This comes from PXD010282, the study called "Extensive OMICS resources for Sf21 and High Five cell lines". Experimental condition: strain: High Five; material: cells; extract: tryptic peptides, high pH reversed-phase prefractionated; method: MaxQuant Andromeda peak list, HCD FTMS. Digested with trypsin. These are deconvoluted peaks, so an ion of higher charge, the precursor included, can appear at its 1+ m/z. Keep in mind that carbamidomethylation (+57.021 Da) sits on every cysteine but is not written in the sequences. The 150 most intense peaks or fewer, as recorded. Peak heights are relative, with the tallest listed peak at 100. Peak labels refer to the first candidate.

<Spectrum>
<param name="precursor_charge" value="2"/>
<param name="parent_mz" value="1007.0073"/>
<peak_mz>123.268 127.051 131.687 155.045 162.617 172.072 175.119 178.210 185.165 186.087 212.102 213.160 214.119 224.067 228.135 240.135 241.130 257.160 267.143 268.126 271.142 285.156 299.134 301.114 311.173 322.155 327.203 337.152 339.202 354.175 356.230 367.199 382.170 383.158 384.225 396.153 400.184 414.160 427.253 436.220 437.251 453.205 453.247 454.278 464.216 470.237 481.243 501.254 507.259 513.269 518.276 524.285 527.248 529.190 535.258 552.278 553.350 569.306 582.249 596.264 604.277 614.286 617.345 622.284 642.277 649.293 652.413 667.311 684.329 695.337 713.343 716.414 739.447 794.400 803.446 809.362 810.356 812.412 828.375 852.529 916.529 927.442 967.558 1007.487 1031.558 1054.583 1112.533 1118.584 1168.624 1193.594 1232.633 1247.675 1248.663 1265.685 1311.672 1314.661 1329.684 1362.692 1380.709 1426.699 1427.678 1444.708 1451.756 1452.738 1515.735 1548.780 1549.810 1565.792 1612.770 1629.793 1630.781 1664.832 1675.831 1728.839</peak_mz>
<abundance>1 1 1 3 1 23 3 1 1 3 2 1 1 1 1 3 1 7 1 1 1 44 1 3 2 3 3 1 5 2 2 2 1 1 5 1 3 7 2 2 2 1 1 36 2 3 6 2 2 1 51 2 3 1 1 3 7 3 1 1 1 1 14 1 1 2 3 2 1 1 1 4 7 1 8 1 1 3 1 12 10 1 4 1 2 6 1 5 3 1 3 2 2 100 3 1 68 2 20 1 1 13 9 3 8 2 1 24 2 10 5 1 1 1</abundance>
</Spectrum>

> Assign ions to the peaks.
[(1265.685, "y12-CH4SO+"), (1329.684, "y12+"), (518.276, "y4+"), (285.156, "b3+"), (454.278, "y4-CH4SO+"), (1565.792, "y15-CH4SO+"), (172.072, "b2+"), (1380.709, "y13-CH4SO+"), (617.345, "y5+"), (1444.708, "y13+"), (852.529, "y8-CH4SO+"), (916.529, "y8+"), (1629.793, "y15+"), (1451.756, "y14-CH4SO+"), (803.446, "y7+"), (257.160, "a3+"), (414.160, "int(DPNS)"), (553.350, "y5-CH4SO+"), (739.447, "y7-CH4SO+"), (481.243, "b5-NH3+"), (1118.584, "y10+"), (384.225, "b4+"), (716.414, "y6+"), (967.558, "y9-CH4SO+"), (569.306, "b6+"), (186.087, "int(NA)"), (400.184, "int(VNAD)"), (1232.633, "y11+"), (527.248, "int(PNSDL)"), (552.278, "b6-NH3+"), (1311.672, "y12-H2O+"), (652.413, "y6-CH4SO+"), (301.114, "int(NAD)"), (322.155, "y2+"), (175.119, "y1+"), (327.203, "int(NLV)"), (155.045, "b2-NH3+"), (356.230, "a4+"), (1031.558, "y9+"), (367.199, "b4-NH3+"), (667.311, "b7-NH3+"), (501.254, "y4-NH3+"), (1612.770, "y15-NH3+"), (212.102, "int(PN)"), (214.119, "int(VN)"), (684.329, "b7+"), (185.165, "int(LV-CO)"), (299.134, "int(PNS)"), (213.160, "int(LV)"), (228.135, "int(NL)"), (268.126, "b3-NH3+"), (1426.699, "y13-H2O+"), (267.143, "b3-H2O+"), (1427.678, "y13-NH3+")]

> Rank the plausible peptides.
GNLVNADPNSDLSVVPVM(+15.99)R
Estimated confidence: secure

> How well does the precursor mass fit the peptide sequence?
The calculated m/z equals 1007.0071; accordingly, the error equals +0.2 ppm.